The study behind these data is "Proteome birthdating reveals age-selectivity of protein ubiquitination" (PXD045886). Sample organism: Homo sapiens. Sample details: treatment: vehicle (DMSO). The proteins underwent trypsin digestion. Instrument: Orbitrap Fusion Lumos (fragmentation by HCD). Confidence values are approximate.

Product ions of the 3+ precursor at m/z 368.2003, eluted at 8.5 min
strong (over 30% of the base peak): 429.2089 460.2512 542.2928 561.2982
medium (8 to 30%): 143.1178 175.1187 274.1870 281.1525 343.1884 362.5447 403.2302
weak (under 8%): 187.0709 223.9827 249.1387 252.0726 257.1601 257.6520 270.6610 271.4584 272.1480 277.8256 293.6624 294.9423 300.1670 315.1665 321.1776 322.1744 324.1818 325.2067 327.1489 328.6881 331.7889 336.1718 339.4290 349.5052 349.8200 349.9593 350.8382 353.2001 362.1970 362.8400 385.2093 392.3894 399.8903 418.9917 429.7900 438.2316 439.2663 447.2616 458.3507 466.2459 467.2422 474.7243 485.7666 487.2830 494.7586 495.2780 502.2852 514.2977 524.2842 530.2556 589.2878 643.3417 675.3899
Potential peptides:
1. K[+114.0429]GEITGEVR, 0.50
2. K[+114.0429]GELTGEVR, 0.50
The sequence fits with Ile and with Leu.
Peaks accounted for under the best match:
- y1, 175.1187
- int GE, 187.0709
- y2-NH3, 257.1601
- y5-H2O++, 272.1480
- y2, 274.1870
- y5++, 281.1525
- b2, 300.1670
- b5++, 322.1744
- y6-H2O++, 328.6881
- parent-H2O+++, 362.1970
- y3, 403.2302
- b3, 429.2089
- y4, 460.2512
- a4, 514.2977
- b4-H2O, 524.2842
- b4, 542.2928
- y5, 561.2982
- b5, 643.3417